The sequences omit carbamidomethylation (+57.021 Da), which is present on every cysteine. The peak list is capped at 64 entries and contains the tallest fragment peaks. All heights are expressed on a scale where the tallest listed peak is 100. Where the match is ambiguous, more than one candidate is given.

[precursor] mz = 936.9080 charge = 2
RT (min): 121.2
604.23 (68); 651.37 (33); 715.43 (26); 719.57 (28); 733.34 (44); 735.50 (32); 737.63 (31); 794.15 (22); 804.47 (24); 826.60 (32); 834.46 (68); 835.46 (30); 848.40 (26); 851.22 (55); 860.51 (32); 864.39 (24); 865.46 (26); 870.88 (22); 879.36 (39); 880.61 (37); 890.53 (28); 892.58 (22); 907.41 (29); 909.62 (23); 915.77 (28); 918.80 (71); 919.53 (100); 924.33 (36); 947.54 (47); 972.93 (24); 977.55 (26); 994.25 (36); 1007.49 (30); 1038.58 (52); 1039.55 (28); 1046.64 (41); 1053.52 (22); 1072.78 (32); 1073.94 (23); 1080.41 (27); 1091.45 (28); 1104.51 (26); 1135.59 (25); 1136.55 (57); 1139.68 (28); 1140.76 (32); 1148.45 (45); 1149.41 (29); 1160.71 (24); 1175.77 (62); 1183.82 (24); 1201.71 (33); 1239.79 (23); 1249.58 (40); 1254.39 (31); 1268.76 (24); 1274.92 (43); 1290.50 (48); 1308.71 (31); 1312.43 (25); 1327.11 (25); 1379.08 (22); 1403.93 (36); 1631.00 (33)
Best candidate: FNTNFLEQNSIMNDEG (confidence 0.90)
Molecular formula: C79H117N21O30S
Monoisotopic mass: 1871.7996 Da
Error: +1.0 ppm
Intensity explained: 14%
Cleavages seen: 5 of 15
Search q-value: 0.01
Precursor neutral mass: 1871.801 Da
Order not fixed by the main ion series: F1-F5, N9-I11, M12-G16
Interpreted peaks:
m/z 719.57: b6-H2O
m/z 848.40: b7-H2O
m/z 879.36: y8
m/z 977.55: b8-NH3
m/z 1007.49: y9
m/z 1091.45: b9-NH3
m/z 1136.55: y10
m/z 1249.58: y11
m/z 1308.71: b11

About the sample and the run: The specimen is from Staphylococcus aureus subsp. aureus str. Newman. Proteolysis: trypsin. Fragmentation type: CID. Expect fragment mass errors of up to 0.5 m/z.